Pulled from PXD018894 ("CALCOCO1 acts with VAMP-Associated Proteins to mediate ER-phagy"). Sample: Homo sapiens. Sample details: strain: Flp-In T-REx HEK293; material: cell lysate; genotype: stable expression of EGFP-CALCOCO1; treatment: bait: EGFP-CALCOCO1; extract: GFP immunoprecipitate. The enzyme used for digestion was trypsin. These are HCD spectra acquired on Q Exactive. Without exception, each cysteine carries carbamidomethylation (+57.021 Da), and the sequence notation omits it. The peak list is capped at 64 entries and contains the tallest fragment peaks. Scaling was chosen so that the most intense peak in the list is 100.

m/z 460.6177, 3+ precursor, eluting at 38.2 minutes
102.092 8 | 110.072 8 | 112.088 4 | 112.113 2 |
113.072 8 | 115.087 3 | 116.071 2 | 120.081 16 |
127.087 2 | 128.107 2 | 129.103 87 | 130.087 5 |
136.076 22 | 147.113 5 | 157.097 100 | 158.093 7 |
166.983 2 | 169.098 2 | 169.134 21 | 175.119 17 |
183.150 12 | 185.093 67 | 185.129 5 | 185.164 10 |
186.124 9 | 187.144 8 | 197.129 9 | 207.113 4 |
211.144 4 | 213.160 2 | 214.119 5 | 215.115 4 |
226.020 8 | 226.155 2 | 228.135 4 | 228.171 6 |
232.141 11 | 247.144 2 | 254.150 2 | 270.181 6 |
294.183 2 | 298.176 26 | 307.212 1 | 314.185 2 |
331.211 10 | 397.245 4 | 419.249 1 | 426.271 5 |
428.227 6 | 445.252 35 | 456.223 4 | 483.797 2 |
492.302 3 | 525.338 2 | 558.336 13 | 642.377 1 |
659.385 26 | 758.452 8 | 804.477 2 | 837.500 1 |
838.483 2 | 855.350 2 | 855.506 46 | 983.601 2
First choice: (+26)-SALVKPVTINVGR
Conf.: 90%
Mass error: +1.2 ppm | Share of listed intensity explained: 68% | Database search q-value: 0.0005 | Protein's organism: Homo sapiens | Measured neutral mass: 1378.831 Da | Residues the ladder does not order: S1-A2
Interpreted peaks: {"112.09": "immonium R-NH3", "157.10": "a2", "158.09": "y1-NH3", "169.13": "int(PV-CO)", "175.12": "y1", "185.09": "b2", "185.13": "int(AL)", "185.16": "int(LV-CO)", "186.12": "int(NV-CO)", "197.13": "int(PV)", "213.16": "int(LV)", "214.12": "int(NV)", "215.12": "y2-NH3", "226.16": "int(KP)", "228.14": "int(IN)", "228.17": "int(VK)", "232.14": "y2", "270.18": "a3", "298.18": "b3", "314.19": "y3-NH3", "331.21": "y3", "397.25": "b4", "419.25": "y8-H2O^2+", "426.27": "int(KPVT)", "428.23": "y4-NH3", "445.25": "y4", "492.30": "y9^2+", "525.34": "b5", "558.34": "y5", "659.39": "y6", "758.45": "y7", "837.50": "y8-H2O", "838.48": "y8-NH3", "855.51": "y8", "983.60": "y9"}